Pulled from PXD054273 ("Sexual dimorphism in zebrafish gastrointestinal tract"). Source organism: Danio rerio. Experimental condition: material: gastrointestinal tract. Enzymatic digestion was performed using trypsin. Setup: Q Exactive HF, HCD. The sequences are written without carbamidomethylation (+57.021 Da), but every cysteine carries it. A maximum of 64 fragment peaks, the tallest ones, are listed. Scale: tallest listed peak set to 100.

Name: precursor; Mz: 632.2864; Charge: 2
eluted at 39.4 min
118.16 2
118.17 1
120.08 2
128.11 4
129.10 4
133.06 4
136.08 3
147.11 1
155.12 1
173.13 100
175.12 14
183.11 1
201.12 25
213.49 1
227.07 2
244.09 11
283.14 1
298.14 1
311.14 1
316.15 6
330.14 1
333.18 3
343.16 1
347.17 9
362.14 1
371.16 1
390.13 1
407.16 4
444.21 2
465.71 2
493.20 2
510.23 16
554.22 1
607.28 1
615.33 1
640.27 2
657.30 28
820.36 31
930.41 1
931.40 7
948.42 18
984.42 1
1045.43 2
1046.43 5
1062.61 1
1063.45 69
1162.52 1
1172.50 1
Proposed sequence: TVDQYFYGDR (prob. 0.99)
Modifications: none
Elemental formula: C57H78N14O19
Monoisotopic mass: 1262.5568 Da
Precursor error: +1.2 ppm
Backbone bonds with an ion: 8 of 9
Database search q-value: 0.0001
Taxon: Danio rerio
Stretches of unproven order: G8-D9
What each peak is: 175.12 -> y1; 347.17 -> y3; 510.23 -> y4; 657.30 -> y5; 820.36 -> y6; 948.42 -> y7; 1063.45 -> y8; 1162.52 -> y9; 201.12 -> b2; 316.15 -> b3; 444.21 -> b4; 607.28 -> b5; 330.14 -> y3-17; 493.20 -> y4-17; 640.27 -> y5-17; 930.41 -> y7-18; 931.40 -> y7-17; 465.71 -> y7-18^2; 1045.43 -> y8-18; 1046.43 -> y8-17; 183.11 -> b2-18; 298.14 -> b3-18; 173.13 -> a2; 244.09 -> int DQ; 283.14 -> int YF-28; 311.14 -> int YF; 343.16 -> int VDQ; 407.16 -> int DQY; 120.08 -> imm. F; 136.08 -> imm. Y